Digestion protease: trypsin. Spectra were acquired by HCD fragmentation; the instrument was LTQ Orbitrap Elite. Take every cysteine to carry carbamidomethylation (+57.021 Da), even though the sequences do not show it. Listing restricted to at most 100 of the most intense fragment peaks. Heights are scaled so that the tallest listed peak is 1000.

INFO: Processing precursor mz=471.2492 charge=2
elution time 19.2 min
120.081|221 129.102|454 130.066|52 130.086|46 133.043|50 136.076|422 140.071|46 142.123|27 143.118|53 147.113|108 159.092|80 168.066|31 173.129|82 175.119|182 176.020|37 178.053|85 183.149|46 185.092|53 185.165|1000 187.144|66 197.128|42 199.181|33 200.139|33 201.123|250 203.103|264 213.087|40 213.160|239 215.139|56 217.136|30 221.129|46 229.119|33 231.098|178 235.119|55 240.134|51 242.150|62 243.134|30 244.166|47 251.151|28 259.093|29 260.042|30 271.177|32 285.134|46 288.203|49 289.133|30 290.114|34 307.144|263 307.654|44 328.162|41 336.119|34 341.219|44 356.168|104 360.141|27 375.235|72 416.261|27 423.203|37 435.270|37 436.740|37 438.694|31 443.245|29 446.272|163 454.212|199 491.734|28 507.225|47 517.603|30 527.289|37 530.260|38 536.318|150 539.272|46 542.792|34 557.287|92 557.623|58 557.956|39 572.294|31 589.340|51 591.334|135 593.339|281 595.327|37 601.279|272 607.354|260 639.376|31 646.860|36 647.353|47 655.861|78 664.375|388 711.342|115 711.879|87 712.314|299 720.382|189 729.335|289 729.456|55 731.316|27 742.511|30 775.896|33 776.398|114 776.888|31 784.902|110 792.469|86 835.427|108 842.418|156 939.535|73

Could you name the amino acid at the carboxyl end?
Lysine, written K.

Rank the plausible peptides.
VLQFFCK (0.99)

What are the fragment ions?
y1+ = 147.113, y2+ = 307.144, y3+ = 454.212, y4+ = 601.279, y5+ = 729.335, y6+ = 842.418, b2+ = 213.160, b3+ = 341.219, y1-H2O+ = 129.102, y1-NH3+ = 130.086, y2-H2O+ = 289.133, y2-NH3+ = 290.114, y5-NH3+ = 712.314, a2+ = 185.165, int QFF = 423.203, immonium F = 120.081, immonium C(cam) = 133.043

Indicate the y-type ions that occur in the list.
y1, y2, y3, y4, y5 and y6.

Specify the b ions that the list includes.
b2 and b3.

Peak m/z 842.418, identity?
Assignment for m/z 842.418: y6+, i.e. the last 6 residues (LQFFCK), charge 1+.